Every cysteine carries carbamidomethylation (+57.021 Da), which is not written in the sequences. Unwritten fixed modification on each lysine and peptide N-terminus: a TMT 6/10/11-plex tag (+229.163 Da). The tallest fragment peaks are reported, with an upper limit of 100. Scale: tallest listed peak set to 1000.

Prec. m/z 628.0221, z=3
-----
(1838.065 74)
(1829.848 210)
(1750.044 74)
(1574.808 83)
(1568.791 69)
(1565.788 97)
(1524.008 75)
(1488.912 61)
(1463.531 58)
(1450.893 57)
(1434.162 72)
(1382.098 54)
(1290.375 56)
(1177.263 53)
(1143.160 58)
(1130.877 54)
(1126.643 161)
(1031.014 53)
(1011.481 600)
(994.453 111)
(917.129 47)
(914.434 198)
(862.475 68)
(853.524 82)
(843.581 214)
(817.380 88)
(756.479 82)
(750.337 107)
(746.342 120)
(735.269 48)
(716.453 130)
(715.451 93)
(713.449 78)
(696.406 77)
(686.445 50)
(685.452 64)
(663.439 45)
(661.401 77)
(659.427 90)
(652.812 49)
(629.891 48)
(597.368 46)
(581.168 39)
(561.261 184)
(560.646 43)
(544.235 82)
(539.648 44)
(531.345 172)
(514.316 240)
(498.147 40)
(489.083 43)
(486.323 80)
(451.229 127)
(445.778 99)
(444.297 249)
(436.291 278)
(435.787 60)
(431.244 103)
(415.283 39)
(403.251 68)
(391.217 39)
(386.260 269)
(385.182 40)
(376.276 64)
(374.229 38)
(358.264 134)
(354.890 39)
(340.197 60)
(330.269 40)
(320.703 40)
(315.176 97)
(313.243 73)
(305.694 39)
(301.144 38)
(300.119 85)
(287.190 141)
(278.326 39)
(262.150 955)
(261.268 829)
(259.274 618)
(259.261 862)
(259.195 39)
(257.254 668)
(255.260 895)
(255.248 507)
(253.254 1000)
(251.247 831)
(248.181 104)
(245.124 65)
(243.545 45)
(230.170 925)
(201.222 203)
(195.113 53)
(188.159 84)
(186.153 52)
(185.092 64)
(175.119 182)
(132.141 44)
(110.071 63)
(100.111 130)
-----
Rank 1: GVQKPPAGQPSDSR - near certain
Modifications: only the fixed ones | Theoretical neutral mass: 1881.0474 Da | Mass error: -1.6 ppm | Matched intensity: 30% | Backbone bonds with an ion: 11 of 13 | From protein: Uncharacterized protein (MGAL_10B060904, A0A8B6ECQ5) | Location: 441-454 | Stretches of unproven order: P10-D12
Labelled peaks:
175.119: y1
230.170: cleaved tag
245.124: y2-NH3
259.195: a1
262.150: y2
287.190: b1
300.119: PSD internal
358.264: a2
386.260: b2
436.291: b4²⁺
451.229: PPAGQ internal
486.323: a3
514.316: b3
544.235: y5-NH3
561.261: y5
597.368: b8²⁺
661.401: b9²⁺
746.342: y7
817.380: y8
914.434: y9
994.453: y10-NH3
1011.481: y10

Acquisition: Species of origin: Mytilus galloprovincialis. The proteins had been digested by trypsin. Instrument: LTQ Orbitrap Elite.